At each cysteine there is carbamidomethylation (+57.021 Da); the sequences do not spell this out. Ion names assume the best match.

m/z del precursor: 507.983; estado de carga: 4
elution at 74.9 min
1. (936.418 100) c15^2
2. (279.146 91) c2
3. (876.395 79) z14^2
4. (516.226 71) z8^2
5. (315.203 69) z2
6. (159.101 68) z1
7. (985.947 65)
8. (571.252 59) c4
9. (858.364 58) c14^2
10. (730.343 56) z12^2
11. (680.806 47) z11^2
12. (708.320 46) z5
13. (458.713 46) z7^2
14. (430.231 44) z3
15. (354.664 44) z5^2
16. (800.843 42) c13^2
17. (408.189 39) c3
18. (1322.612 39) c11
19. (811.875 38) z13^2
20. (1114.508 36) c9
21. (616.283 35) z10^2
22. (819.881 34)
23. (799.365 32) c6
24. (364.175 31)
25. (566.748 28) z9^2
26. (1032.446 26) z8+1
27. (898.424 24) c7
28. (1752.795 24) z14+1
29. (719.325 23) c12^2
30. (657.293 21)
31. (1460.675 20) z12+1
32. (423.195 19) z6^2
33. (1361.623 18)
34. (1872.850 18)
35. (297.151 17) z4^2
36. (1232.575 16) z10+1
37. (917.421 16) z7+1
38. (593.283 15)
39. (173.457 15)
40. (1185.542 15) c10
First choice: FNEYVEVTDAHDYDRR
How sure: 99%
Mods: none | Chemical formula: C88H125N25O31 | Calculated mass: 2027.8973 Da | Share of listed intensity explained: 86% | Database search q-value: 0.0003 | Protein's organism: Mus musculus

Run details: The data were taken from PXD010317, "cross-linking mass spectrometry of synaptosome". Sample from Mus musculus. Conditions of this sample: run type: fraction series; strain: C57BL/6; material: cerebellum; extract: synaptosome fraction; treatment: DSSO cross-linking; fraction: SCX fraction 19. Proteolysis: trypsin. Instrument and fragmentation method: LTQ Orbitrap Elite, ETD.